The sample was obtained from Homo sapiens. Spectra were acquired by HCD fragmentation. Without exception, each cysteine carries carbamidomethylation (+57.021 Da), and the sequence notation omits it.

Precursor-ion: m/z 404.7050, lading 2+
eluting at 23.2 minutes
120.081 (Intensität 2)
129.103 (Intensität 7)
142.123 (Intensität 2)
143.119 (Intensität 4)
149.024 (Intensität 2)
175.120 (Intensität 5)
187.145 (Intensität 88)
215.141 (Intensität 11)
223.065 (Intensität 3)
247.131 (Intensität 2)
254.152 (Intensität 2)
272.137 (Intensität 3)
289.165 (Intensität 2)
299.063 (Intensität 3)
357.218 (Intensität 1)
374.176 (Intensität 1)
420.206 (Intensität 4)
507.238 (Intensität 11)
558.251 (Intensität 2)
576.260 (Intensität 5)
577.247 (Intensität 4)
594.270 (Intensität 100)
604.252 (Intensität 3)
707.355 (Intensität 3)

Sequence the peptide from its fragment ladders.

For the precursor at m/z 404.7050 in charge state 2+, the neutral mass is 807.395 Da.

y series, read from the C-terminus, starting from water plus a proton (19.018):
y1 175.120: +156.102 = R
y2 289.165: +114.045 = N
y3 420.206: +131.041 = M
y4 507.238: +87.032 = S
y5 594.270: +87.032 = S
y6 707.355: +113.085 = L/I
Mass difference, last y ion to MH+: 101.05 = T

The sequence assigned to this spectrum is TLSSMNR, and its computed mass is 807.391 Da. Note that the steps do not separate L from I.

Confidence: 0.99
Assignments: 175.120 y1, 187.145 a2, 215.141 b2, 272.137 y2-NH3, 289.165 y2, 420.206 y3, 507.238 y4, 576.260 y5-H2O, 577.247 y5-NH3, 594.270 y5, 707.355 y6